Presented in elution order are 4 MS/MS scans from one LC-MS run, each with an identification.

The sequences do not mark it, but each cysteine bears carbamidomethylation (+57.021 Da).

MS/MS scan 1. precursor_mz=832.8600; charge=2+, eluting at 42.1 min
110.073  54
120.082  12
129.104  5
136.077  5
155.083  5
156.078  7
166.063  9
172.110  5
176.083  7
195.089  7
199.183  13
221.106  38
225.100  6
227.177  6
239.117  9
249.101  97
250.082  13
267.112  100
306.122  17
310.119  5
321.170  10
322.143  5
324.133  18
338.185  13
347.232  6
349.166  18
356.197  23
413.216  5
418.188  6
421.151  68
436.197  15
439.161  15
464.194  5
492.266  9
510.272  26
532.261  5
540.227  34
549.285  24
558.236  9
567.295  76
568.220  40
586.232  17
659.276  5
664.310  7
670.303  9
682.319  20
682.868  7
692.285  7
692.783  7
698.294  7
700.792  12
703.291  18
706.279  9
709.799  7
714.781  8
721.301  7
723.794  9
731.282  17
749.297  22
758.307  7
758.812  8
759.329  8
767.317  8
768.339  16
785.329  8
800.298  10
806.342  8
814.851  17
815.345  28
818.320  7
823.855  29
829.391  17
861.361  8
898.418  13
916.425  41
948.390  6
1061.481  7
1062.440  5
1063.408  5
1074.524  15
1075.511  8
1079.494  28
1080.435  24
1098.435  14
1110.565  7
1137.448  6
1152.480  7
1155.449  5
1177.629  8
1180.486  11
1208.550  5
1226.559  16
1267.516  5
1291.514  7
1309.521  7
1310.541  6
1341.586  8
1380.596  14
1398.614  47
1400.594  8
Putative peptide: EHGDFYSFDGPGHSL - 99%
Mods: none; Elemental formula: C75H97N19O25; Explained intensity: 69%; Protein match: Stromelysin-2 (MMP10, P09238); Protein positions: 166-180; Measured neutral mass: 1663.705 Da; Residues the ladder does not order: none
Annotation: immonium H (110.073), immonium F (120.082), immonium Y (136.077), int(GP) (155.083), int(HG) (195.089), int(HS) (225.100), a2 (239.117), b2-H2O (249.101), b2 (267.112), b3-H2O (306.122), int(HGD) (310.119), b3 (324.133), y3-H2O (338.185), int(GPGH) (349.166), y3 (356.197), y4 (413.216), b4-H2O (421.151), b4 (439.161), y5-H2O (492.266), y5 (510.272), y6-H2O (549.285), a5 (558.236), y6 (567.295), b5-H2O (568.220), b5 (586.232), y7-H2O (664.310), y7 (682.319), a6 (721.301), b13^2+ (723.794), b6-H2O (731.282), b6 (749.297), b14-H2O^2+ (758.307), b14-H2O^2+ iso1 (758.812), y14-H2O^2+ (759.329), b14^2+ (767.317), y14^2+ (768.339), b7-H2O (818.320), precursor-H2O^2+ (823.855), y8 (829.391), y9-H2O (898.418), y9 (916.425), y10-H2O (1061.481), y10 (1079.494), b9 (1098.435), b10-H2O (1137.448), b10 (1155.449), y11-H2O (1208.550), y11 (1226.559), b12-H2O (1291.514), b12 (1309.521), y12 (1341.586), y13-H2O (1380.596), y13 (1398.614)

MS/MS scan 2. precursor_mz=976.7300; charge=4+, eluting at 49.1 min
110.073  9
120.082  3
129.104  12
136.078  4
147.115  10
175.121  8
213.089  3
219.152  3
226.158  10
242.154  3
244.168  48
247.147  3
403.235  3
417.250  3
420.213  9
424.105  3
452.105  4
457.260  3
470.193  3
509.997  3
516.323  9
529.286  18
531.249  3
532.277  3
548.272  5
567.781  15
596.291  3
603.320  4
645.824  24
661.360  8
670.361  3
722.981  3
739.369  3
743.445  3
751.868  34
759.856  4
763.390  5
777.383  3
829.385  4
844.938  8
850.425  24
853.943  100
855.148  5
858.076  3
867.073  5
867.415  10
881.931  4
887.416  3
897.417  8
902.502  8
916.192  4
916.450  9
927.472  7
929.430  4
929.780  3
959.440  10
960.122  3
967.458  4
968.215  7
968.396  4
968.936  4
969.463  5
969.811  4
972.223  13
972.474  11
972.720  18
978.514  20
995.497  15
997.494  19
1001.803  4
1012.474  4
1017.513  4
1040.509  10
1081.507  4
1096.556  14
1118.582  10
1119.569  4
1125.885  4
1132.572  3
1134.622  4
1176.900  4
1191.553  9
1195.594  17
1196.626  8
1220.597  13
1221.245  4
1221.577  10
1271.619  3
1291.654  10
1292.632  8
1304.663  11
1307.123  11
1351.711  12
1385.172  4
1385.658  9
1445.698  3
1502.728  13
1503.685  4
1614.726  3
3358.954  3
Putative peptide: EVTGKLDTDTLEVM[Oxidation]RKPRCGVPDVGHFSSFPGMPK - 90%
Mods: oxidation on M14; Elemental formula: C169H271N47O53S3; Explained intensity: 29%; Protein match: Stromelysin-2 (MMP10, P09238); Protein positions: 73-107; Measured neutral mass: 3902.891 Da; Residues the ladder does not order: E1-V21, P22-D23, S29-F30, P31-M33
Annotation: immonium H (110.073), immonium F (120.082), y1-H2O (129.104), y1 (147.115), y2-H2O (226.158), y2 (244.168), y5 (529.286), y10^2+ (567.781), y11^2+ (596.291), y12^2+ (645.824), y14^2+ (751.868), y7 (763.390), y8 (850.425), y9 (997.494), y14 (1502.728)

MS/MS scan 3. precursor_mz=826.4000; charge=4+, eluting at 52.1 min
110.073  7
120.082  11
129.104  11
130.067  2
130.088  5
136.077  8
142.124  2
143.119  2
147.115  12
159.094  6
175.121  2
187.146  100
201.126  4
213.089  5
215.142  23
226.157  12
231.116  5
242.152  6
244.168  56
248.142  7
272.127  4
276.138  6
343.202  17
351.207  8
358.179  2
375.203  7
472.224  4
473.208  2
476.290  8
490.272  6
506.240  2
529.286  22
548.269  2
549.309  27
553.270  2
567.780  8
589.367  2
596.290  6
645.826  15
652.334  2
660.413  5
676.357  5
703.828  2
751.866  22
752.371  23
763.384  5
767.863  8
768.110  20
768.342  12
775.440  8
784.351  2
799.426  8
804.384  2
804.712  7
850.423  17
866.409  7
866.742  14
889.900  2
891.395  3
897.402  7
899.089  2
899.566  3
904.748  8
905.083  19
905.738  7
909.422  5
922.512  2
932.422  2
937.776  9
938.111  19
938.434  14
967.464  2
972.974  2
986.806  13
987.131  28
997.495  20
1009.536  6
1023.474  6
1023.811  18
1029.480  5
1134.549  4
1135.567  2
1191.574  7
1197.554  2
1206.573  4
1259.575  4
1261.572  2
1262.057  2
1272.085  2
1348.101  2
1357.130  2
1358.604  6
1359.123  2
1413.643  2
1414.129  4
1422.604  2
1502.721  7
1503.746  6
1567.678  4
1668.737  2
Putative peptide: [Acetyl]-DTDTLEVMRKPRCGVPDVGHFSSFPGMPK - 90%
Mods: acetylation on the N-terminus; Elemental formula: C143H224N40O44S3; Explained intensity: 32%; Protein match: Stromelysin-2 (MMP10, P09238); Protein positions: 79-107; Measured neutral mass: 3301.571 Da; Residues the ladder does not order: D1-V15, P16-D17, P25-M27
Annotation: immonium H (110.073), immonium F (120.082), y1-H2O (129.104), y1-NH3 (130.088), y1 (147.115), y2-H2O (226.157), y2 (244.168), int(DVG) (272.127), y3-NH3 (358.179), int(PDVGH) (506.240), y5 (529.286), y10^2+ (567.780), y11^2+ (596.290), y12^2+ (645.826), y6 (676.357), y14^2+ (751.866), y14^2+ iso1 (752.371), y7 (763.384), y8 (850.423), y9 (997.495), y10 (1134.549), y11 (1191.574), y14 (1502.721)

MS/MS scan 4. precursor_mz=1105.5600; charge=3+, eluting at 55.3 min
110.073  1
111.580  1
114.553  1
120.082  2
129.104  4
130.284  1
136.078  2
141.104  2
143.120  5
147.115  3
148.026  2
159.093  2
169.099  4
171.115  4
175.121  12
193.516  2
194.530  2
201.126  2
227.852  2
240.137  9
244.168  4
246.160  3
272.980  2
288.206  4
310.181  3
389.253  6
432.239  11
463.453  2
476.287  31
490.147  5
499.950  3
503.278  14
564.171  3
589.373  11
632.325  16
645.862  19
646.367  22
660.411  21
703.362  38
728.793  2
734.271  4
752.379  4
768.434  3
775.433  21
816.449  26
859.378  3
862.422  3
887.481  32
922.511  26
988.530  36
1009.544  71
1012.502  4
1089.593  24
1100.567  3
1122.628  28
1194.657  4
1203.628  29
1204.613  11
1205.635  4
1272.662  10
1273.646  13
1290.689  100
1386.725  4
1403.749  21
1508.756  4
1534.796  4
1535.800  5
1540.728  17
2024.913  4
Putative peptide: [Carbamyl]-PLVPTKSVPSGSEMPAKCDPALSFDAISTLR - 85%
Mods: carbamylation on the N-terminus; Elemental formula: C144H236N38O47S2; Explained intensity: 35%; Protein match: Stromelysin-2 (MMP10, P09238); Protein positions: 272-302; Measured neutral mass: 3313.658 Da; Residues the ladder does not order: P1-D19, P20-A21
Annotation: immonium F (120.082), int(PA-CO) (141.104), int(PA) (169.099), y1 (175.121), int(LS) (201.126), y2 (288.206), y3 (389.253), y4 (476.287), y5 (589.373), y12^2+ (645.862), y12^2+ iso1 (646.367), y6 (660.411), y7 (775.433), y8 (922.511), y9 (1009.544), y10 (1122.628)

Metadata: The origin of the sample is Homo sapiens. Dissociation method: HCD.